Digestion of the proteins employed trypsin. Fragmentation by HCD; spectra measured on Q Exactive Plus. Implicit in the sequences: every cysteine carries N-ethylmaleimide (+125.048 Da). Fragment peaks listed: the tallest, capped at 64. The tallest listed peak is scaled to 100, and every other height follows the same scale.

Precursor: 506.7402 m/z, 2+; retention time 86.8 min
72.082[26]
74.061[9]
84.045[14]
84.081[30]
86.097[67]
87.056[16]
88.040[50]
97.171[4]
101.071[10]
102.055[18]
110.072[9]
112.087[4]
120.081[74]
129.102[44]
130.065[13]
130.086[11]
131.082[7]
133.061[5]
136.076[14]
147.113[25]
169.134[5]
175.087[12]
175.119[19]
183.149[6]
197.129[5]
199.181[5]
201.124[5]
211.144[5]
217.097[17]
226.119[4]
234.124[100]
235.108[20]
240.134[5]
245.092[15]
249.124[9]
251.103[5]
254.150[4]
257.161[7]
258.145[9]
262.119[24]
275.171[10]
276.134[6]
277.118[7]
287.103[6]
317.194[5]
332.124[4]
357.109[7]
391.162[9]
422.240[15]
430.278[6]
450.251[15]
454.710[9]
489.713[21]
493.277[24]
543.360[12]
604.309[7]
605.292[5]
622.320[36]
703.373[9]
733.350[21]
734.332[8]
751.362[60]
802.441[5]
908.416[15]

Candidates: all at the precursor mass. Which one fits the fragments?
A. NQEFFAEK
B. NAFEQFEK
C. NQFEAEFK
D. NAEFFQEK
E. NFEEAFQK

NFEEAFQK, option E. b and y ions with a match: 1 for A, 1 for B, 1 for C, 1 for D and 8 for E.

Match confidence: confident
Fragment matches: 84.045 -> E-H2O immonium, 84.081 -> K-NH3 immonium, 87.056 -> a1, 101.071 -> Q immonium, 102.055 -> E immonium, 120.081 -> F immonium, 129.102 -> y1-H2O, 130.086 -> y1-NH3, 147.113 -> y1, 234.124 -> a2, 245.092 -> b2-NH3, 249.124 -> FE-CO internal, 257.161 -> y2-H2O, 258.145 -> y2-NH3, 262.119 -> b2, 275.171 -> y2, 276.134 -> FQ internal, 277.118 -> FE internal, 391.162 -> b3, 422.240 -> y3, 493.277 -> y4, 604.309 -> y5-H2O, 605.292 -> y5-NH3, 622.320 -> y5, 733.350 -> y6-H2O, 734.332 -> y6-NH3, 751.362 -> y6